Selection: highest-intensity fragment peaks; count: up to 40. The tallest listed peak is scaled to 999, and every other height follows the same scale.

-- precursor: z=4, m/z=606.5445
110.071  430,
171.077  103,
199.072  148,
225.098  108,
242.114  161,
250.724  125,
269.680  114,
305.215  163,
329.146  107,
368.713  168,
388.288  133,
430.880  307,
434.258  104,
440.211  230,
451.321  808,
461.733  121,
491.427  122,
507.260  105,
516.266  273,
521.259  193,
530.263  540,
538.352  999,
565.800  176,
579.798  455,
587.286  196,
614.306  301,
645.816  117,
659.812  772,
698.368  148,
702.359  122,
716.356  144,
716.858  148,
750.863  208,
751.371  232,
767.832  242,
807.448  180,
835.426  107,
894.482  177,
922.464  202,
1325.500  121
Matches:
1. [TMTpro]-EYTHSHVC[Carbamidomethyl]ISAS[Phospho]ESK[TMTpro] (fairly high, 90%)
2. [TMTpro]-EYTHSHVC[Carbamidomethyl]IS[Phospho]ASESK[TMTpro] (very low, 10%)
Localization is not certain.
Molecular formula: C88[13C]14H162N23[15N]4O36PS
Calculated mass: 2422.1485 Da
Precursor mass error: +0.2 ppm
Share of listed intensity explained: 70%
Protein's organism: Mus musculus
Order taken from the database: Y2-T3, S10-E13
Assigned peaks for the leading candidate: {"451.321": "y1+", "538.352": "y2+", "269.680": "y2++", "434.258": "b1+", "698.368": "b3+", "835.426": "b4+", "922.464": "b5+", "461.733": "b5++", "530.263": "b6++", "579.798": "b7++", "659.812": "b8++", "440.211": "b8+++", "716.356": "b9++", "368.713": "y4-H3PO4++", "807.448": "y5-H3PO4+", "894.482": "y6-H3PO4+", "521.259": "b6-H2O++", "750.863": "b10-H2O++", "225.098": "internal HS", "110.071": "imm. H", "305.215": "whole tag", "716.858": "b9++ 13C", "751.371": "b10-H2O++ 13C"}

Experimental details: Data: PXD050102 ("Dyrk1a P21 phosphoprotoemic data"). The sample comes from Mus musculus. Proteolysis was carried out with trypsin. Spectra from Orbitrap Fusion, fragmentation method HCD.